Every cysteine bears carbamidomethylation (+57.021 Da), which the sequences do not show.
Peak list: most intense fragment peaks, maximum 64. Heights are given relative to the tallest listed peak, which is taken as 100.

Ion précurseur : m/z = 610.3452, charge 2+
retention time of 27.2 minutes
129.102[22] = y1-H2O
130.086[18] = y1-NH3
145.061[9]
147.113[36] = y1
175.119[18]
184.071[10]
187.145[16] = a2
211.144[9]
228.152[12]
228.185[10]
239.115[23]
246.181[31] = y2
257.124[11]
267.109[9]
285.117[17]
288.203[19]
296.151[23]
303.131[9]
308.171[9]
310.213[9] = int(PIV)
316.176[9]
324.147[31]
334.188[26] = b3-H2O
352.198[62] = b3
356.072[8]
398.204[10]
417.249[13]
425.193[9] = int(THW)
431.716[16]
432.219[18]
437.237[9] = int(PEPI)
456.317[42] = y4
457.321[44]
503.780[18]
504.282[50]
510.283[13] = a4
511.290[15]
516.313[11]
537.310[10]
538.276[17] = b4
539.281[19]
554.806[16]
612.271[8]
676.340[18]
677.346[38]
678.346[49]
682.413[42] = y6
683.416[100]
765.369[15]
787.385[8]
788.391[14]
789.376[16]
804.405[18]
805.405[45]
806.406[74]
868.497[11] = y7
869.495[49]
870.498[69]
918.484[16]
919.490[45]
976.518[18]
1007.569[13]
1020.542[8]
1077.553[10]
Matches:
- ITHWPEPIVK 0.99
Modified residues: none; Calculated mass: 1218.6761 Da; Share of listed intensity explained: 25%; Bond coverage: 5 of 9; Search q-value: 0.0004; Species: Equus caballus; Precursor neutral mass: 1218.676 Da; Residues the ladder does not order: I1-H3, P5-E6, P7-I8
Looks chimeric with: GSGTLQCVELR (2+, m/z 610.31): b2 145.061, y1 175.119, y2 288.203, b4 303.131, y3 417.249, y4 516.313, y5 676.340, y6 804.405

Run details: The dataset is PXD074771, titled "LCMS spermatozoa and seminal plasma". Sample species: Equus caballus. Ejaculates separated into seminal plasma and sperm pellet; proteins digested and analysed by Vanquish nanoLC with Orbitrap Exploris 240 in DDA mode; Sequest HT search against horse UniProt proteome, 1% FDR. Experimental condition: material: seminal plasma. Proteolysis was carried out with trypsin. Fragmentation: HCD.